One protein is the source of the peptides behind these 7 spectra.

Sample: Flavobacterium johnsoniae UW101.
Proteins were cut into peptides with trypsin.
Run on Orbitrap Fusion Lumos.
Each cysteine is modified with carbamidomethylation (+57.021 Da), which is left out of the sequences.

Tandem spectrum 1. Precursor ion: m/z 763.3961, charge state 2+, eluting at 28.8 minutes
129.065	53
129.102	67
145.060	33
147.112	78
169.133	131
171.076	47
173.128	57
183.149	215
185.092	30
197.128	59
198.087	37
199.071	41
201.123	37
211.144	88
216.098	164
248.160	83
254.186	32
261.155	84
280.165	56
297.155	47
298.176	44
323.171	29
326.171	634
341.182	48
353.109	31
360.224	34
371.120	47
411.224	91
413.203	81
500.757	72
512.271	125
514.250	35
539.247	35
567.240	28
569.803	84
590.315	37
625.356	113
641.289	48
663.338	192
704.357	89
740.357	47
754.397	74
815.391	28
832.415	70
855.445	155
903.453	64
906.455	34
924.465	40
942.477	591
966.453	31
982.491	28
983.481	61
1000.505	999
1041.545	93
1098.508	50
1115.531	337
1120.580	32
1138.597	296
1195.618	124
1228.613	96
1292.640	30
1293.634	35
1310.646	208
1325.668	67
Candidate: LSPLDPAQNTEVNK
Match probability: 0.99
What each peak is:
147.112  y1 +K
261.155  y2 +N
360.224  y3 +V
590.315  y5 +TE
704.357  y6 +N
832.415  y7 +Q
903.453  y8 +A
1000.505  y9 +P
500.757  y9++
1115.531  y10 +D
1228.613  y11 +L
1325.668  y12 +P
663.338  y12++
201.123  b2 +LS
298.176  b3 +P
129.102  y1-H2O
815.391  y7-NH3
982.491  y9-H2O
983.481  y9-NH3
1098.508  y10-NH3
280.165  b3-H2O
173.128  a2
754.397  parent-H2O++
297.155  int. PAQ
326.171  int. PLD
413.203  int. SPLD
641.289  int. PAQNTE

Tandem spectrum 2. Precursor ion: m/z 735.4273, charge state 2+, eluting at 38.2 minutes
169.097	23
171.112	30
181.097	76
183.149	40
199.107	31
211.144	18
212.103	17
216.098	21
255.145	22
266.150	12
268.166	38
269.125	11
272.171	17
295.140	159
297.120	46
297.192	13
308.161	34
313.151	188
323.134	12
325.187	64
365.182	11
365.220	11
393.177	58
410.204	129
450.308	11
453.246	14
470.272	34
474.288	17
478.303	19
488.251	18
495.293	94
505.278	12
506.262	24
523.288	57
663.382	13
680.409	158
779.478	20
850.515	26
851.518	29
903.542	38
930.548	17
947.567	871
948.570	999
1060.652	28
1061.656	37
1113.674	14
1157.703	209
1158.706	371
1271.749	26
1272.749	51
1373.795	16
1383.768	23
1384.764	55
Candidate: PTNPIPAVPIPTPR
Match probability: 0.99
What each peak is:
272.171  y2 +PR
470.272  y4 +PT
680.409  y6 +PI
779.478  y7 +V
850.515  y8 +A
947.567  y9 +P
474.288  y9++
1060.652  y10 +I
1157.703  y11 +P
1271.749  y12 +N
199.107  b2 +PT
313.151  b3 +N
410.204  b4 +P
523.288  b5 +I
255.145  y2-NH3
453.246  y4-NH3
663.382  y6-NH3
930.548  y9-NH3
181.097  b2-H2O
295.140  b3-H2O
393.177  b4-NH3
505.278  b5-H2O
506.262  b5-NH3
171.112  a2
495.293  a5
169.097  int. PA
183.149  int. PI-CO
211.144  int. PI
212.103  int. NP
216.098  int. TN
268.166  int. PAV
325.187  int. NPI
365.220  int. PAVP
478.303  int. PIPAV
948.570  y9 isotope
1061.656  y10 isotope

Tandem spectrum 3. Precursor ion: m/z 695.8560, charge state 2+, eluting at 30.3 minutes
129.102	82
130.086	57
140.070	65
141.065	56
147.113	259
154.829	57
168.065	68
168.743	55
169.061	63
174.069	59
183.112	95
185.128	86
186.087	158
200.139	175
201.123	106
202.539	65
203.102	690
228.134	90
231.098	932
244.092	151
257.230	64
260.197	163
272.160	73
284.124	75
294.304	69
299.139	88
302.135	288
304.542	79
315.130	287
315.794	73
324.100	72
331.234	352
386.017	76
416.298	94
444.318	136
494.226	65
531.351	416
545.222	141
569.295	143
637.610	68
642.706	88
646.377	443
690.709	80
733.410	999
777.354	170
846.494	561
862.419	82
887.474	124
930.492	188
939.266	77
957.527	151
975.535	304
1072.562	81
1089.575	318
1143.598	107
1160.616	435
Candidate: TEANELSDSIALK
Match probability: 0.99
What each peak is:
147.113  y1 +K
260.197  y2 +L
331.234  y3 +A
444.318  y4 +I
531.351  y5 +S
646.377  y6 +D
733.410  y7 +S
846.494  y8 +L
975.535  y9 +E
1089.575  y10 +N
1160.616  y11 +A
231.098  b2 +TE
302.135  b3 +A
545.222  b5 +NE
129.102  y1-H2O
130.086  y1-NH3
957.527  y9-H2O
1072.562  y10-NH3
1143.598  y11-NH3
284.124  b3-H2O
203.102  a2
183.112  int. LS-H2O
185.128  int. IA
186.087  int. AN
201.123  int. LS
244.092  int. NE
272.160  int. SIA
315.130  int. EAN

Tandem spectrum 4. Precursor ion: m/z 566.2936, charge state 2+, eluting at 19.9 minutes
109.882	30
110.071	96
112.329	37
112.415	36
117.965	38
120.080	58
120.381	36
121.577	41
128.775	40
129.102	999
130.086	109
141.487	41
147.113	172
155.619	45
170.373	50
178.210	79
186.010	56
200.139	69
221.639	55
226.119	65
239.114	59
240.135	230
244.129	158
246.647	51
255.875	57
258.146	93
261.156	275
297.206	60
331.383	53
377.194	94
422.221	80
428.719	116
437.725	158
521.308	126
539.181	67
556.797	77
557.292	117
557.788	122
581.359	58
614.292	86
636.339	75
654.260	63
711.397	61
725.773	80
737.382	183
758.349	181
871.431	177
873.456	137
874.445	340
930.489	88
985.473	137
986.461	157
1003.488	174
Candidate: KEHTDFLNK
Match probability: 0.99
What each peak is:
147.113  y1 +K
261.156  y2 +N
521.308  y4 +FL
636.339  y5 +D
737.382  y6 +T
874.445  y7 +H
437.725  y7++
1003.488  y8 +E
258.146  b2 +KE
758.349  b6
871.431  b7 +L
985.473  b8 +N
129.102  y1-H2O
130.086  y1-NH3
244.129  y2-NH3
428.719  y7-H2O++
986.461  y8-NH3
240.135  b2-H2O
377.194  b3-H2O
557.292  parent-H2O++
557.788  parent-NH3++
239.114  int. HT
110.071  immonium H
120.080  immonium F

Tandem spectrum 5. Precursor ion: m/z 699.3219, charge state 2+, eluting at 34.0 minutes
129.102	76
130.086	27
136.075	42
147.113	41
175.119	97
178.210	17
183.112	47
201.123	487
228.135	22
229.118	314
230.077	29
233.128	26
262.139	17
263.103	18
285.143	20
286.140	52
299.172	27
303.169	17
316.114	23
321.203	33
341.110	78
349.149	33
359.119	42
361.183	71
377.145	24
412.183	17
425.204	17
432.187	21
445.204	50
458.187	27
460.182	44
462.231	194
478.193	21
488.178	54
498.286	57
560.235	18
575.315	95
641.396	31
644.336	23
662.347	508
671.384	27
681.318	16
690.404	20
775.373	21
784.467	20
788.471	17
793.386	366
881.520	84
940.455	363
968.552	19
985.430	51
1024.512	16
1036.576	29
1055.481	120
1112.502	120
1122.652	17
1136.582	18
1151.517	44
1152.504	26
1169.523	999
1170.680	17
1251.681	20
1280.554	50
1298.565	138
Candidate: VEGGDFMSITGER
Match probability: 0.99
What each peak is:
175.119  y1 +R
361.183  y3 +GE
462.231  y4 +T
575.315  y5 +I
662.347  y6 +S
793.386  y7 +M
940.455  y8 +F
1055.481  y9 +D
1112.502  y10 +G
1169.523  y11 +G
1298.565  y12 +E
229.118  b2 +VE
286.140  b3 +G
458.187  b5 +GD
445.204  y4-NH3
644.336  y6-H2O
775.373  y7-H2O
1151.517  y11-H2O
1152.504  y11-NH3
1280.554  y12-H2O
201.123  a2
230.077  int. GGD
263.103  int. DF
359.119  int. EGGD
377.145  int. GGDF

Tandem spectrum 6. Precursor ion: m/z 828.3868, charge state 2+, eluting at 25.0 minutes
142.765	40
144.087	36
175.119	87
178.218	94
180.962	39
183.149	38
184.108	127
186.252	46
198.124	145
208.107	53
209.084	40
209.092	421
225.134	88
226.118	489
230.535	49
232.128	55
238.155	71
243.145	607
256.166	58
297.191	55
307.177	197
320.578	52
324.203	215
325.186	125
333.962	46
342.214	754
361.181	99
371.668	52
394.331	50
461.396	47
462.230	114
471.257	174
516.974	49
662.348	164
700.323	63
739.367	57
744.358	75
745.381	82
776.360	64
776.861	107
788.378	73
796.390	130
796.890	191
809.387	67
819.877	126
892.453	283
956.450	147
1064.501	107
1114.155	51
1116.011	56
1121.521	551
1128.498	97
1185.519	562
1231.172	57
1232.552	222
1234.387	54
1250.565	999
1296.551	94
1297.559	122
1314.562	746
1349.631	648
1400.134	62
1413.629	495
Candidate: NKVEGGDFM[Oxidation]SITGER
Match probability: 0.99
What each peak is:
175.119  y1 +R
361.181  y3 +GE
462.230  y4 +T
662.348  y6 +SI
809.387  y7 +M[Oxidation]
956.450  y8 +F
1128.498  y10 +GD
1185.519  y11 +G
1314.562  y12 +E
1413.629  y13 +V
243.145  b2 +NK
342.214  b3 +V
471.257  b4 +E
700.323  b7 +GGD
745.381  y7-CH4SO
892.453  y8-CH4SO
1064.501  y10-CH4SO
1121.521  y11-CH4SO
1250.565  y12-CH4SO
1296.551  y12-H2O
1349.631  y13-CH4SO
225.134  b2-H2O
226.118  b2-NH3
324.203  b3-H2O
325.186  b3-NH3
796.390  parent-CH4SO++
819.877  parent-NH3++
796.890  parent-CH4SO++ isotope
1297.559  y12-H2O isotope

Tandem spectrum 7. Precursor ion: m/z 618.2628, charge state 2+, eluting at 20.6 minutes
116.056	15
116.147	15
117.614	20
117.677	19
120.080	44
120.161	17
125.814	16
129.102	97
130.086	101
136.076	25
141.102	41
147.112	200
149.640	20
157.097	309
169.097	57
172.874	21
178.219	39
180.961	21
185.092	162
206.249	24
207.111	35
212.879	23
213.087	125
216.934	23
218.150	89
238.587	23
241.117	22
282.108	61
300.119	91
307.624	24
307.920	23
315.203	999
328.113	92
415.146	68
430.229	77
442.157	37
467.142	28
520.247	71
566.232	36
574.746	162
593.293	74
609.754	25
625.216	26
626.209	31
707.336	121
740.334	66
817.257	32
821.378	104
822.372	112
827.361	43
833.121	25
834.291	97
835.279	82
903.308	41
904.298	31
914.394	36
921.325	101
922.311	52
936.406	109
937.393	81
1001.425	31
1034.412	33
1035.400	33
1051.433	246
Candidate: SPDDNNYDPAK
Match probability: 0.99
What each peak is:
147.112  y1 +K
218.150  y2 +A
315.203  y3 +P
430.229  y4 +D
593.293  y5 +Y
707.336  y6 +N
821.378  y7 +N
936.406  y8 +D
1051.433  y9 +D
574.746  y10++ +P
185.092  b2 +SP
300.119  b3 +D
415.146  b4 +D
921.325  b8
129.102  y1-H2O
130.086  y1-NH3
1034.412  y9-NH3
566.232  y10-NH3++
282.108  b3-H2O
625.216  b6-H2O
626.209  b6-NH3
903.308  b8-H2O
904.298  b8-NH3
157.097  a2
609.754  parent-NH3++
141.102  int. PA-CO
169.097  int. PA
213.087  int. PD
328.113  int. PDD
442.157  int. PDDN
136.076  immonium Y

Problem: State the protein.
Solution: Uncharacterized protein (Fjoh_2059, A5FI83).